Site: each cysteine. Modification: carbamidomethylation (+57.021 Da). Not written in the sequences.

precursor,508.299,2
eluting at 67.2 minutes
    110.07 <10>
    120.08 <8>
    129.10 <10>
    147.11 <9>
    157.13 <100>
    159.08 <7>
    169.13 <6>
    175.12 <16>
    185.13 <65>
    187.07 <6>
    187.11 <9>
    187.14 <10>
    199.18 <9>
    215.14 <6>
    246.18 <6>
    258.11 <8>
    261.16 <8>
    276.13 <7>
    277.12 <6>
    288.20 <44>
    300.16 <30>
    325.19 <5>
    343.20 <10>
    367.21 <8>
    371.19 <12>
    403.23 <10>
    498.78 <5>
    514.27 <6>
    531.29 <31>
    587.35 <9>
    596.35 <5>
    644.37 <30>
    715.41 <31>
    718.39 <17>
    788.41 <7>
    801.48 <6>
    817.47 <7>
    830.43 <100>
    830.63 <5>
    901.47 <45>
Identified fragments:
147.11	y1 +K
261.16	y2 +N
587.35	y5 +QVV
718.39	y6 +M
185.13	b2 +AL
129.10	y1-18
343.20	y3-17
157.13	a2
Peptide matches:
1. ALLMQVVNK | very strong, 99%
PTMs: none
Intensity explained: 31%
Backbone bonds with an ion: 5 of 8
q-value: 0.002
Organism: Cricetulus griseus
Observed mass: 1014.583 Da
Residues the ladder does not order: A1-L2, Q5-V7
Further peaks fit a co-eluting peptide: LADALQDLR (2+), giving y1 175.12, y2 288.20, b3 300.16, b4 371.19, y3 403.23, y4 531.29, y5 644.37, y6 715.41, y7 830.43, y8 901.47

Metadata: Origin (species): Cricetulus griseus. Digest: trypsin. Tandem mass spectra were obtained on Orbitrap Eclipse by means of HCD fragmentation.